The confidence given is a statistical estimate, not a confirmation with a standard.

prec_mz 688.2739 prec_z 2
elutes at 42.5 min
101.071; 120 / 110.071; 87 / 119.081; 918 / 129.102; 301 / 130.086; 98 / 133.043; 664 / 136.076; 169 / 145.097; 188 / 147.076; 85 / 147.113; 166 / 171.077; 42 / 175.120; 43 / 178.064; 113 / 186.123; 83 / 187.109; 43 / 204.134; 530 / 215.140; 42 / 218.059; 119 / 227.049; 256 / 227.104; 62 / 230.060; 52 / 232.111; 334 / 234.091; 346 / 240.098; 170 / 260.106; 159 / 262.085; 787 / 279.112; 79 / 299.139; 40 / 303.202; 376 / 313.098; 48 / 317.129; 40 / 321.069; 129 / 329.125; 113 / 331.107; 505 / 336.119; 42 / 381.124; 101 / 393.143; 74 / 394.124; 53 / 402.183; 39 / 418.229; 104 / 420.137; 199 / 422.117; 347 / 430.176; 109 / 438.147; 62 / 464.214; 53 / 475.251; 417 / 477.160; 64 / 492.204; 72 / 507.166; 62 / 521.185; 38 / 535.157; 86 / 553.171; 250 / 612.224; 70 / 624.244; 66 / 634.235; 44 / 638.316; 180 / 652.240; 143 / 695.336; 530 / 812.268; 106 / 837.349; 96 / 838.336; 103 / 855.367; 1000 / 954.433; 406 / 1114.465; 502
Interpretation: TC(cam)C(cam)VC(cam)GYGDVGK (prob. 99%)
Molecular formula: C54H86N16O20S3
Precursor mass error: -2.5 ppm
Bond coverage: 10 of 11
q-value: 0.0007
Precursor neutral mass: 1374.533 Da
Order not shown by the fragments: T1-C2
Identified fragments: 147.11 is y1; 204.13 is y2; 303.20 is y3; 418.23 is y4; 475.25 is y5; 638.32 is y6; 695.34 is y7; 855.37 is y8; 954.43 is y9; 1114.47 is y10; 262.09 is b2; 422.12 is b3; 521.19 is b4; 129.10 is y1-H2O; 130.09 is y1-NH3; 186.12 is y2-H2O; 187.11 is y2-NH3; 837.35 is y8-H2O; 838.34 is y8-NH3; 234.09 is a2; 394.12 is a3; 218.06 is internal C(cam)G; 232.11 is internal C(cam)V-CO; 260.11 is internal C(cam)V; 317.13 is internal VC(cam)G; 321.07 is internal C(cam)C(cam); 336.12 is internal YGD; 381.12 is internal C(cam)GY; 393.14 is internal GYGD; 420.14 is internal C(cam)C(cam)V; 438.15 is internal C(cam)GYG; 477.16 is internal C(cam)VC(cam)G; 133.04 is C(cam) immonium; 136.08 is Y immonium

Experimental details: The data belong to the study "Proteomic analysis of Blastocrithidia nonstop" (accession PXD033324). Conditions of this sample: organism: Blastocrithidia nonstop; strain: p57; material: cells; extract: tryptic peptides (FASP). Protein cleavage by trypsin. Setup: LTQ Orbitrap Elite, HCD.